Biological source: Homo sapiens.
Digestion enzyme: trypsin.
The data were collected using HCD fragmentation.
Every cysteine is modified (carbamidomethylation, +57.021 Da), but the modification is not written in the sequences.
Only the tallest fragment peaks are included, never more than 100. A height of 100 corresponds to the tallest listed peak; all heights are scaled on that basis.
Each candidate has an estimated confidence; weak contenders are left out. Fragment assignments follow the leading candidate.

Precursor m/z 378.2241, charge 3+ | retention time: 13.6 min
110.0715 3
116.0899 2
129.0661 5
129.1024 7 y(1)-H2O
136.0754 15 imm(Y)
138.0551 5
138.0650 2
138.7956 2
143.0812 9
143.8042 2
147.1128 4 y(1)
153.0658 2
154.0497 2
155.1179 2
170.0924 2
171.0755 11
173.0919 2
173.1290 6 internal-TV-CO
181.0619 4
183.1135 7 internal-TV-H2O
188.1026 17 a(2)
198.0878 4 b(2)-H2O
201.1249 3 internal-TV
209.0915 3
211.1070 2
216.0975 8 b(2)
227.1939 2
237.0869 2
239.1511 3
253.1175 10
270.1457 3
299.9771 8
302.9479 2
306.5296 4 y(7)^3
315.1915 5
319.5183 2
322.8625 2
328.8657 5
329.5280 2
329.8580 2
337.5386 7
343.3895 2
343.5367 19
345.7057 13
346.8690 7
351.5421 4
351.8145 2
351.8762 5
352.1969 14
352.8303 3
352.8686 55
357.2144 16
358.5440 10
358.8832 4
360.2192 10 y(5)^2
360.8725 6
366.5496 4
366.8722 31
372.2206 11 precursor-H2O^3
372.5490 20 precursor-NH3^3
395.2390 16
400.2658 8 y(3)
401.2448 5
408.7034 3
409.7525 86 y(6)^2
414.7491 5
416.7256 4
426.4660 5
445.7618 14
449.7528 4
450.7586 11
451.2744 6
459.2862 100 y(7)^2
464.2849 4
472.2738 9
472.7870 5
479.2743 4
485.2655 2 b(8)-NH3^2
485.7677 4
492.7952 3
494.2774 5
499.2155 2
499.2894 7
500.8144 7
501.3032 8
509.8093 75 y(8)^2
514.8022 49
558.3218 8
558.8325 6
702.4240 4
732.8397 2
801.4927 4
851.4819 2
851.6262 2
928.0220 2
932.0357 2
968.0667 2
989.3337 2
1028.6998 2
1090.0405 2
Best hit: NTVVRYPRK
Probability correct: 99%
Competing matches: none
Error: -0.7 ppm
Bonds covered: 6 of 8
Neutral mass: 1131.650 Da
Order not fixed by the main ion series: R5-Y6, P7-R8